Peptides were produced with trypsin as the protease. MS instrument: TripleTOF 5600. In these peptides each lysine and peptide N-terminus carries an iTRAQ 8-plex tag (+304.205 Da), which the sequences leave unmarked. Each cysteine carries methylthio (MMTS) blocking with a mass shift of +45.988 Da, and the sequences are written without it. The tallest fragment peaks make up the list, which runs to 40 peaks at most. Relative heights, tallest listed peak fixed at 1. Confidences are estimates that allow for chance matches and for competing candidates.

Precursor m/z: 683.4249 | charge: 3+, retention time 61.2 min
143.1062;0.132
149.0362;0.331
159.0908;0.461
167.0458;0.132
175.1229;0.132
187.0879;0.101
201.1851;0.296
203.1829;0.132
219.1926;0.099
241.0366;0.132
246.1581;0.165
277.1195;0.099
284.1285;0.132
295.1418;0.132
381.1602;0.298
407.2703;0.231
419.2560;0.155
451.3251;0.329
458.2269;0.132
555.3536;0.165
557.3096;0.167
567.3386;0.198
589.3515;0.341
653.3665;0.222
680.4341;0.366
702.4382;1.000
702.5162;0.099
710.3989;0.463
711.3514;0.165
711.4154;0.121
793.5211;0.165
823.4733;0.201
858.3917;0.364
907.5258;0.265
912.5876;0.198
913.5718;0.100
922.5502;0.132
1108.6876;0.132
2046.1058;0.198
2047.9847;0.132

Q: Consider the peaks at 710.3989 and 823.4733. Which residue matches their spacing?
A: Gap: 113.0744 | Match: leucine or isoleucine (L/I) | Residue mass: 113.0841

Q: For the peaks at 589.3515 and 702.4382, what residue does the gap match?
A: The difference is 113.0867, which corresponds to leucine or isoleucine (L/I), residue mass 113.0841.

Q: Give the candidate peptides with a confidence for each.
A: {"NLGIPIITVLGDSK": "99%"}

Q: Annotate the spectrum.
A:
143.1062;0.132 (none)
149.0362;0.331 (none)
159.0908;0.461 (none)
167.0458;0.132 (none)
175.1229;0.132 (none)
187.0879;0.101 (none)
201.1851;0.296 (none)
203.1829;0.132 (none)
219.1926;0.099 (none)
241.0366;0.132 (none)
246.1581;0.165 (none)
277.1195;0.099 (none)
284.1285;0.132 (none)
295.1418;0.132 (none)
381.1602;0.298 (none)
407.2703;0.231 (none)
419.2560;0.155 (b1)
451.3251;0.329 (y1)
458.2269;0.132 (none)
555.3536;0.165 (none)
557.3096;0.167 (none)
567.3386;0.198 (none)
589.3515;0.341 (b3)
653.3665;0.222 (y3)
680.4341;0.366 (none)
702.4382;1.000 (b4)
702.5162;0.099 (none)
710.3989;0.463 (y4)
711.3514;0.165 (none)
711.4154;0.121 (none)
793.5211;0.165 (none)
823.4733;0.201 (y5)
858.3917;0.364 (none)
907.5258;0.265 (none)
912.5876;0.198 (b6)
913.5718;0.100 (none)
922.5502;0.132 (y6)
1108.6876;0.132 (b8-H2O)
2046.1058;0.198 (none)
2047.9847;0.132 (none)

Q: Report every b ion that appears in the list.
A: b1, b3, b4 and b6.

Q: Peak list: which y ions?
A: y1, y3, y4, y5 and y6.

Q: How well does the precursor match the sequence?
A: Calculated m/z 683.4240 implies an error of +1.3 ppm.

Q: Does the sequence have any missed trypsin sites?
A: No, none.